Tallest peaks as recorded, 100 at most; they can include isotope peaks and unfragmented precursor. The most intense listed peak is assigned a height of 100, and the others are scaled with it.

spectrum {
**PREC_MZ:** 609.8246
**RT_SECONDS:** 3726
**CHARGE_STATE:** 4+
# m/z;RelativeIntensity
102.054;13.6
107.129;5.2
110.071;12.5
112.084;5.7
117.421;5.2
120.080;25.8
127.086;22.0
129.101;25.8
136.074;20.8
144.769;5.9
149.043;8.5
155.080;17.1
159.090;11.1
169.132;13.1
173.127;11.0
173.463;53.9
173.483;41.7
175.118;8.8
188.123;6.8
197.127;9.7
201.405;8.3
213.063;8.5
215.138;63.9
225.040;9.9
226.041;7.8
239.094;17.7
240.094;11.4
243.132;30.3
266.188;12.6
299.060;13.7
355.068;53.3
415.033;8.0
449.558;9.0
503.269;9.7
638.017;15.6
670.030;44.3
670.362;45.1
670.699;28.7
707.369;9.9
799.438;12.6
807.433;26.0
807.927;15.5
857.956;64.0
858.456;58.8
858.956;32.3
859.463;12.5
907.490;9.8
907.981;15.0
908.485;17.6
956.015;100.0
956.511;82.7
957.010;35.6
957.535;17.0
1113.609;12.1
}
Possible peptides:
  LEEGPPVTTVLTREDGLKYYR, fairly confident, 90%
Mass error: -0.1 ppm
Matched intensity: 61%
Fragment ions: 102.054 E immonium, 127.086 int. GP-28, 136.074 Y immonium, 155.080 int. GP, 169.132 int. PV-28, 175.118 y1, 197.127 int. PV, 215.138 a2, 243.132 b2, 670.030 y17^3+, 670.362 y17^3+ isotope, 670.699 y17^3+ 2nd isotope, 707.369 y11^2+, 799.438 y6, 807.433 y13^2+, 857.956 y14^2+, 858.456 y14^2+ isotope, 858.956 y14^2+ 2nd isotope, 859.463 y14^2+ 3rd isotope, 907.490 y15^2+, 956.015 y16^2+, 956.511 y16^2+ isotope, 957.010 y16^2+ 2nd isotope

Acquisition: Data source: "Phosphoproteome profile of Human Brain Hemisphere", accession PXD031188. Sample: Homo sapiens. Recorded for this sample: material: brain, cerebellar vermis; hemisphere: left; extract: TiO2 phosphopeptide enrichment. The protein sample was treated with trypsin for digestion. Acquisition: HCD on Orbitrap Fusion.